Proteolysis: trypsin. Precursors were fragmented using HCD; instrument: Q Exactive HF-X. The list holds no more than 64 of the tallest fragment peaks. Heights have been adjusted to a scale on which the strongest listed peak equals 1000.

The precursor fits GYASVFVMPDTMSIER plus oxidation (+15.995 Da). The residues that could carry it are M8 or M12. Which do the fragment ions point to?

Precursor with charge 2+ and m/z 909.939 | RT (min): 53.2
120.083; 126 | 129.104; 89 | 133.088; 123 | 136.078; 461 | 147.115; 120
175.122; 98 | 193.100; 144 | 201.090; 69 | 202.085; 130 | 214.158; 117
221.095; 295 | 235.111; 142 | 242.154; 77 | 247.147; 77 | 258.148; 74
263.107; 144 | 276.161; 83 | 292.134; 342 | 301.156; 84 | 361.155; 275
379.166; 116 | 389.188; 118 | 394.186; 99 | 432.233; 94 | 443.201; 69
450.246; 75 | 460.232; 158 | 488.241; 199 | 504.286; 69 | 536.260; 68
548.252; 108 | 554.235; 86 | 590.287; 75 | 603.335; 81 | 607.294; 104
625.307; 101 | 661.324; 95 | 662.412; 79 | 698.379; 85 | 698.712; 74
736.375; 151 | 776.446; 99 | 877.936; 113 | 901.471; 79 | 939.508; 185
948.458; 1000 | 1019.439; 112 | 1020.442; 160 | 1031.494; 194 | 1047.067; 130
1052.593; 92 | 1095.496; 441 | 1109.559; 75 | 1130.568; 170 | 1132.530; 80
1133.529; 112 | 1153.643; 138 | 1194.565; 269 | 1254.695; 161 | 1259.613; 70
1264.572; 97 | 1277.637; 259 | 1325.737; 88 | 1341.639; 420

The modified residue is M8: GYASVFVM(+15.99)PDTMSIER. The signal assigned to y6 at 736.375 and y8 at 948.458 is compatible with M8 and not with M12.

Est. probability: 99%
Peak labels:
  175.122 y1
  504.286 y4
  736.375 y6
  948.458 y8
  1095.496 y9
  548.252 y9^2
  1194.565 y10
  1341.639 y11
  221.095 b2
  292.134 b3
  379.166 b4
  625.307 b6
  1031.494 y9-CH4SO
  1130.568 y10-CH4SO
  1277.637 y11-CH4SO
  361.155 b4-H2O
  607.294 b6-H2O
  193.100 a2
  877.936 precursor-CH4SO^2
  235.111 internal-YA
  247.147 internal-VF
  258.148 internal-ASV
  394.186 internal-FVM(+15.99)
  120.083 immonium F
  136.078 immonium Y